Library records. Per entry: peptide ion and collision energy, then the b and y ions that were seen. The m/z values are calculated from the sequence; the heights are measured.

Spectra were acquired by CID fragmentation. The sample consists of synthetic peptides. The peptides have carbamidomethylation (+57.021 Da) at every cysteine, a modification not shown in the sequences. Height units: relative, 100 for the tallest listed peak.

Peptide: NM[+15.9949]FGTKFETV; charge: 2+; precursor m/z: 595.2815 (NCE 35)
219.134 12 y2
262.086 20 b2
312.174 2 y5++
348.163 10 b6++
348.177 10 y3
391.208 41 y7++
409.154 14 b3
464.742 14 y8++
466.175 19 b4
486.218 13 b8++
495.245 12 y4
536.742 100 b9++
538.260 8 y9++
567.223 65 b5
623.340 8 y5
695.318 3 b6
724.388 4 y6
781.409 13 y7
842.387 6 b7
928.477 53 y8
971.429 20 b8
1072.477 6 b9
1075.513 2 y9

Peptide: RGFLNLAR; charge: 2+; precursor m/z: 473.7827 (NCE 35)
175.119 53 y1
214.130 1 b2
237.645 1 b4++
246.156 4 y2
294.666 1 b5++
351.208 4 b6++
359.240 5 y3
361.198 7 b3
367.221 1 y6++
386.727 1 b7++
395.732 1 y7++
474.282 1 b4
586.367 9 y5
588.325 39 b5
701.409 43 b6
733.436 15 y6
772.446 100 b7
790.457 60 y7

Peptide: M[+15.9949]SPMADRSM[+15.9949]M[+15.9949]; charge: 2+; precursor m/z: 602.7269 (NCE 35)
235.075 12 b2
313.089 10 y2
332.127 3 b3
336.128 1 y5++
371.647 4 y6++
400.121 2 y3
403.170 15 b7++
437.167 4 y7++
446.686 4 b8++
463.168 2 b4
485.693 100 y8++
520.204 63 b9++
529.209 19 y9++
534.205 6 b5
649.232 2 b6
671.249 2 y5
742.286 7 y6
805.333 9 b7
873.326 5 y7
892.365 14 b8
970.379 34 y8
1039.401 20 b9
1057.411 3 y9

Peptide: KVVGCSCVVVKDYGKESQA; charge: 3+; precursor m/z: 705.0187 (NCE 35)
218.114 1 y2
228.171 2 b2
305.146 1 y3
310.156 1 y6++
316.165 1 b6++
327.239 5 b3
384.261 2 b4
391.688 2 y7++
396.181 1 b7++
434.188 1 y4
445.715 5 b8++
449.201 1 y8++
495.249 5 b9++
513.249 8 y9++
544.291 5 b5
562.283 6 y5
562.783 6 y10++
612.317 8 y11++
619.305 20 y6
631.323 9 b6
666.344 18 b12++
741.867 3 y13++
747.876 10 b13++
776.387 9 b14++
782.368 17 y7
785.383 13 y14++
791.354 9 b7
840.434 11 b15++
865.398 8 y15++
890.422 19 b8
893.909 42 y16++
897.395 32 y8
904.955 4 b16++
943.443 100 y17++
948.471 17 b17++
989.491 18 b9
992.977 74 y18++
1012.501 3 b18++
1025.490 14 y9
1088.559 16 b10
1124.558 8 y10
1216.654 1 b11
1223.627 3 y11
1322.695 1 y12
1482.726 1 y13
1551.766 1 b14
1569.758 1 y14

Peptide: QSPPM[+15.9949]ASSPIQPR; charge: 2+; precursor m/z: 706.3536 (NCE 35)
216.098 1 b2
272.172 5 y2
313.151 1 b3
349.203 1 y6++
400.230 3 y3
410.203 1 b4
428.238 1 y8++
513.314 1 y4
550.282 1 y10++
557.239 1 b5
598.808 100 y11++
610.367 8 y5
628.276 1 b6
642.324 6 y12++
697.399 60 y6
715.308 1 b7
784.431 5 y7
802.340 1 b8
855.468 2 y8
899.393 1 b9
1002.504 1 y9
1012.477 1 b10
1099.556 1 y10
1140.535 2 b11
1196.609 2 y11
1237.588 1 b12
1283.641 1 y12

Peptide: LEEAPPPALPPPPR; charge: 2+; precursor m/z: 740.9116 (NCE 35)
243.134 5 b2
272.172 1 y2
369.224 1 y3
372.177 4 b3
374.229 1 y7++
422.756 2 y8++
443.214 13 b4
466.277 3 y4
471.282 4 y9++
519.808 100 y10++
540.266 3 b5
555.327 5 y11++
563.330 64 y5
619.848 3 y12++
637.319 1 b6
676.414 6 y6
684.370 1 y13++
747.451 1 y7
805.409 4 b8
844.504 3 y8
918.493 53 b9
941.557 12 y9
1015.546 3 b10
1038.609 55 y10
1109.647 4 y11
1112.599 1 b11
1209.651 1 b12
1238.689 3 y12
1306.704 1 b13

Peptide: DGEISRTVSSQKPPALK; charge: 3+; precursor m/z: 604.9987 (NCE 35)
173.056 3 b2
214.647 1 y4++
260.197 4 y2
263.173 2 y5++
302.098 26 b3
327.221 7 y6++
331.234 3 y3
380.185 4 b7++
391.250 3 y7++
415.182 13 b4
428.287 9 y4
429.719 6 b8++
434.766 8 y8++
473.235 7 b9++
478.282 22 y9++
502.214 4 b5
516.751 5 b10++
525.340 100 y5
578.340 16 y11++
580.781 9 b11++
644.828 5 b12++
653.434 29 y6
656.391 25 y12++
658.315 11 b6
693.355 7 b13++
699.907 70 y13++
756.449 81 y14++
759.363 17 b7
777.400 40 b15++
781.493 10 y7
820.970 18 y15++
833.942 80 b16++
849.481 8 y16++
858.432 41 b8
868.525 14 y8
945.464 18 b9
955.557 21 y9
1032.496 9 b10
1054.625 1 y10
1155.673 1 y11
1160.554 36 b11
1288.649 3 b12
1482.755 1 b14